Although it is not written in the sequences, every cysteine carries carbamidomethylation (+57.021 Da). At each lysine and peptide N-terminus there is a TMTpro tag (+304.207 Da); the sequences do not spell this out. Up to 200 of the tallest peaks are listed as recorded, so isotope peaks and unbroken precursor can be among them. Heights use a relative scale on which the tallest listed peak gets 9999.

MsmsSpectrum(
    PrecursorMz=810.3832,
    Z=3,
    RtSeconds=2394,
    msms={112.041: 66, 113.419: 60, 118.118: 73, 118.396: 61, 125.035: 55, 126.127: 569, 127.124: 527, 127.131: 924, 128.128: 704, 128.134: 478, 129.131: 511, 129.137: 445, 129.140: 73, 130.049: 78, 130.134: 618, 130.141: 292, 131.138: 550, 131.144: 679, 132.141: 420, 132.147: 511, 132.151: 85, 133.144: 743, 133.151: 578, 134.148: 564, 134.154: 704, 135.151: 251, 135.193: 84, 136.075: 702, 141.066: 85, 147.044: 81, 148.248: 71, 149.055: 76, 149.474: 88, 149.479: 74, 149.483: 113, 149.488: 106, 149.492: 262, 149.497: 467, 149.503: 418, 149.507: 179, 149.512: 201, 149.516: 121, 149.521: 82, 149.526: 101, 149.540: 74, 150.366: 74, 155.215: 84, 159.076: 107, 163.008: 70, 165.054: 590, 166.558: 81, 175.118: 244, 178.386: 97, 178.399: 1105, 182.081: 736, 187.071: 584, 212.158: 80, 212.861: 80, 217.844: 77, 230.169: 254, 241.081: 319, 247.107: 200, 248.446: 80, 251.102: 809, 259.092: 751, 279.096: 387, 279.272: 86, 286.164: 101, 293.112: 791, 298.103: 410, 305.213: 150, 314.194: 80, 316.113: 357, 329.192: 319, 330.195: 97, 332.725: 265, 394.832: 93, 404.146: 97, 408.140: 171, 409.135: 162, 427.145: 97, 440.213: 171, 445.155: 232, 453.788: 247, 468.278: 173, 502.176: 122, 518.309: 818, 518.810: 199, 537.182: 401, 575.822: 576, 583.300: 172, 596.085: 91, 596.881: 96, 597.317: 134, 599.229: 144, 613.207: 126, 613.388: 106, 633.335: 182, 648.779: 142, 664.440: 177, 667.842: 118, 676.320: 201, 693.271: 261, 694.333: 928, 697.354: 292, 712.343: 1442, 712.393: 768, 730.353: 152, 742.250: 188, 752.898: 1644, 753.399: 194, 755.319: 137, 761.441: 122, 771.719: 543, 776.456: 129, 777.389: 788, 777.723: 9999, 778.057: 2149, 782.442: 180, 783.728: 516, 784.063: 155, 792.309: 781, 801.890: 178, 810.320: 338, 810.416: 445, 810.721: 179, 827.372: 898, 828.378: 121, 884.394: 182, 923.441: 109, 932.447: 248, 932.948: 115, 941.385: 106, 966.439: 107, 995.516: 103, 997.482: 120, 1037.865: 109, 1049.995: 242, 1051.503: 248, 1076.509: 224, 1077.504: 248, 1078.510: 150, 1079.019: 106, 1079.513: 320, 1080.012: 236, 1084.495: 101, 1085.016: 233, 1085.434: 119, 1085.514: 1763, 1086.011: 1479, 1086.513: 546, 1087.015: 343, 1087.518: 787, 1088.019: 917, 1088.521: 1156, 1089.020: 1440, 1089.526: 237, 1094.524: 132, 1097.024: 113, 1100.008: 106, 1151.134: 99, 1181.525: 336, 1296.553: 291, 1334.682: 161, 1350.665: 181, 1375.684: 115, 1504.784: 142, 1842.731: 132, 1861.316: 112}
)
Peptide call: YEDDGIS[+79.9663]DDEIEGKR 99%
Modified residues: phosphorylation on S7; Elemental formula: C87[13C]14H160N21[15N]4O41P; Mass error: -0.6 ppm; Share of listed intensity explained: 52%; Source protein: Lysine-specific demethylase 2A (KDM2A, Q9Y2K7); Neutral mass: 2428.128 Da
Marked peaks: 175.118 = y1 | 664.440 = y3 | 332.725 = y3(2+) | 453.788 = y5(2+) | 518.309 = y6(2+) | 575.822 = y7(2+) | 633.335 = y8(2+) | 801.890 = y11(2+) | 468.278 = b1 | 597.317 = b2 | 712.343 = b3 | 827.372 = b4 | 884.394 = b5 | 997.482 = b6 | 776.456 = y4-NH3 | 1334.682 = y9-H3PO4 | 667.842 = y9-H3PO4(2+) | 1504.784 = y11-H3PO4 | 752.898 = y11-H3PO4(2+) | 932.447 = y14-H3PO4(2+) | 694.333 = b3-H2O | 1181.525 = b8-H3PO4 | 1296.553 = b9-H3PO4 | 777.723 = precursor-H3PO4(3+) | 159.076 = int. EG-CO | 187.071 = int. EG | 136.075 = Y immonium | 305.213 = whole tag | 126.127 = tag reporter | 127.124 = tag reporter | 127.131 = tag reporter | 128.128 = tag reporter | 128.134 = tag reporter | 129.131 = tag reporter | 129.137 = tag reporter | 129.140 = tag reporter | 130.134 = tag reporter | 130.141 = tag reporter | 131.138 = tag reporter | 131.144 = tag reporter | 132.141 = tag reporter | 132.147 = tag reporter | 132.151 = tag reporter | 133.144 = tag reporter | 133.151 = tag reporter | 134.148 = tag reporter | 134.154 = tag reporter | 135.151 = tag reporter | 518.810 = y6(2+)+i | 753.399 = y11-H3PO4(2+)+i | 778.057 = precursor-H3PO4(3+)+i | 828.378 = b4+i | 932.948 = y14-H3PO4(2+)+i

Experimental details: Derived from Homo sapiens. Sample details: extract: phosphopeptide enrichment (Fe-NTA). For digestion, trypsin was used. The fragmentation method was HCD, and the measurements were made on Orbitrap Fusion Lumos.